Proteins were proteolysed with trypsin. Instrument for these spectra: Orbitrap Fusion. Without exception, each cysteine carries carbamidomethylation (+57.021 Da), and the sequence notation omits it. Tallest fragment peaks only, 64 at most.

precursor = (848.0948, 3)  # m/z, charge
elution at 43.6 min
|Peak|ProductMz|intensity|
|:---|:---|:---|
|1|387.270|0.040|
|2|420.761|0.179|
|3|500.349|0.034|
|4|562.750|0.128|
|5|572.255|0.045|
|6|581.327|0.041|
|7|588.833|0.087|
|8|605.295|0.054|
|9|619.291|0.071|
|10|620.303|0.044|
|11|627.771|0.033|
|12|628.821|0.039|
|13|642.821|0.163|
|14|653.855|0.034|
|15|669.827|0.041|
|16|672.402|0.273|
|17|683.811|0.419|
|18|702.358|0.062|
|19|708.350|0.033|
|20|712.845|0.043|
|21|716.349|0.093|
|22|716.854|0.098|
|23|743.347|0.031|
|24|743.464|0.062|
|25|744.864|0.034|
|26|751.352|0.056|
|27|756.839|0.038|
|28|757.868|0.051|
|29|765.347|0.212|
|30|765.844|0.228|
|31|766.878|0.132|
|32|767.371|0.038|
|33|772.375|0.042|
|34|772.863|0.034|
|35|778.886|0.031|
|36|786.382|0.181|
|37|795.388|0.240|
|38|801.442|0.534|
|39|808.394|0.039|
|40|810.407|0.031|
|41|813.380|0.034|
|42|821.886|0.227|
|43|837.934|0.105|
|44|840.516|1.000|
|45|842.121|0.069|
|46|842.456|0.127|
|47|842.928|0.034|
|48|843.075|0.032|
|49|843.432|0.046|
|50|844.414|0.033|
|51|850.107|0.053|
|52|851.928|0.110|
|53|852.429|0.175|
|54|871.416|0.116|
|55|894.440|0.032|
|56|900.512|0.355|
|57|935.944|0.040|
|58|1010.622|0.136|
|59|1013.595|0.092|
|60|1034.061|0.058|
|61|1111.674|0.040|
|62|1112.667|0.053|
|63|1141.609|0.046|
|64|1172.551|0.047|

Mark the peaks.
387.27 = y3 +IVR, 500.35 = y4 +I, 672.40 = y6 +N(+0.98)G, 801.44 = y7 +E, 900.51 = y8 +V, 1013.60 = y9 +L, 588.83 = y10^2 +Y, 894.44 = b8, 562.75 = b10^2 +DD, 619.29 = b11^2 +I, 683.81 = b12^2 +E, 765.35 = b13^2 +Y, 821.89 = b14^2 +L, 871.42 = b15^2 +V, 935.94 = b16^2 +E, 813.38 = b14-NH3^2, 765.84 = b13^2+i

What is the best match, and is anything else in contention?
STNHQNLVDDIEYLVEN(+0.98)GIIVR
Match probability: 95%
Alternative assignments: none found